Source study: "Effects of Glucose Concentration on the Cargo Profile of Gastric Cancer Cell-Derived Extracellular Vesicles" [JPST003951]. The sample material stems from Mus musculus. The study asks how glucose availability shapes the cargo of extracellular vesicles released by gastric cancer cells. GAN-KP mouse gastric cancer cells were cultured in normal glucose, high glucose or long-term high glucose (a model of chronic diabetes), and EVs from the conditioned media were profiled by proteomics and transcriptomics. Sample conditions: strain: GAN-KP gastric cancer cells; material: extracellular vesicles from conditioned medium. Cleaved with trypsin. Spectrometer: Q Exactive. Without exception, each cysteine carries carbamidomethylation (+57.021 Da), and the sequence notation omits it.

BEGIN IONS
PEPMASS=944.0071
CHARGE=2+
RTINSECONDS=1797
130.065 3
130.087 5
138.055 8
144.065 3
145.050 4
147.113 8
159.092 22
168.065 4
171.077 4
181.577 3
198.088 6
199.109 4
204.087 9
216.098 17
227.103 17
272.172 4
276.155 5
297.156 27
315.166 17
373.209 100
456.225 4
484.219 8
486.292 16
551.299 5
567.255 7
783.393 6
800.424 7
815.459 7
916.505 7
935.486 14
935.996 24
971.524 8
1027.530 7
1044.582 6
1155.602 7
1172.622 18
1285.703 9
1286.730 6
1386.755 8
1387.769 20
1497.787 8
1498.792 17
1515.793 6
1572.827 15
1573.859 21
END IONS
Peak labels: 130.087 (y1-NH3) | 147.113 (y1) | 159.092 (immonium W) | 198.088 (b2-H2O) | 199.109 (internal PE-CO) | 216.098 (b2) | 227.103 (internal PE) | 276.155 (y2) | 297.156 (b3-H2O) | 315.166 (b3) | 373.209 (y3) | 484.219 (b4-NH3) | 486.292 (y4) | 815.459 (y7) | 916.505 (y8) | 935.486 (precursor-NH3++) | 935.996 (precursor-NH3++ M+1) | 1027.530 (y9-NH3) | 1044.582 (y9) | 1155.602 (y10-NH3) | 1172.622 (y10) | 1285.703 (y11) | 1386.755 (y12) | 1497.787 (b13-NH3) | 1572.827 (y13)
Peptide: QSVWTLQQTSNKLPEK
Posterior probability: 0.99
Modified residues: none; Chemical formula: C83H135N23O27; Calculated mass: 1885.9898 Da; Explained intensity: 72%; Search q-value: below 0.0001; Neutral mass: 1886.000 Da; Residues whose order the peaks leave open: Q1-S2, S10-K12